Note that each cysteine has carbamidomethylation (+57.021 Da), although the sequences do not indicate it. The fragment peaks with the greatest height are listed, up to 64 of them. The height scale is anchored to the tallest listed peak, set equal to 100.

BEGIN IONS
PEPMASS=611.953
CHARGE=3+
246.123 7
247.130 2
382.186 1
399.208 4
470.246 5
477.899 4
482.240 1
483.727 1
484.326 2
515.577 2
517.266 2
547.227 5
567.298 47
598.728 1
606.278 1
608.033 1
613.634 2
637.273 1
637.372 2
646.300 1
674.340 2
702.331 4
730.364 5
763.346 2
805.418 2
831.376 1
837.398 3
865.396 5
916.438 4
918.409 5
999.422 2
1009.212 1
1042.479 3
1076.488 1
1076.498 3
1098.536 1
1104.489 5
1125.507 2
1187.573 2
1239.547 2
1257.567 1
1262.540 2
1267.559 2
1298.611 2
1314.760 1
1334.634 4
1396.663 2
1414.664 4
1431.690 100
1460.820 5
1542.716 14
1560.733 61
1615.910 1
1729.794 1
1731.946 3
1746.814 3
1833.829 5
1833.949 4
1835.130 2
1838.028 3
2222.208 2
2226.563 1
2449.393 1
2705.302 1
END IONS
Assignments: {"246.12": "a2", "382.19": "y3-NH3", "399.21": "y3", "470.25": "y4", "477.90": "y11^3", "567.30": "y5", "606.28": "precursor-NH3^3", "702.33": "int. PFRDW", "730.36": "y6", "865.40": "y13-NH3^2", "916.44": "y7", "918.41": "b7", "1076.50": "a8", "1104.49": "b8", "1187.57": "y9", "1267.56": "b9", "1334.63": "y10", "1414.66": "y11-NH3", "1431.69": "y11", "1542.72": "y12-H2O", "1560.73": "y12", "1729.79": "y13-NH3", "1746.81": "y13"}
Plausible peptides:
1) SWEPFRDWYPAHSR: 0.99
PTMs: none
Elemental formula: C86H112N24O22
Calculated mass: 1832.8383 Da
Cleavages seen: 10 of 13
Protein match: Heat shock protein beta-1 (Hspb1, P14602)
Position in protein: 15-28
Order taken from the database: R6-D7, H12-R14

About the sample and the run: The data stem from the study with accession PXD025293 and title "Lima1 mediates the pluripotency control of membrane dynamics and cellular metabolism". The biological material was derived from Mus musculus. Experimental condition: treatment: proximity-dependent biotinylation of Lima1 interactors; extract: anti-biotin antibody enrichment of biotinylated peptides. Peptides were generated by digestion with trypsin. Instrument for these spectra: timsTOF Pro. Fragment m/z values are singly charged equivalents where a charge could be assigned, and as recorded otherwise.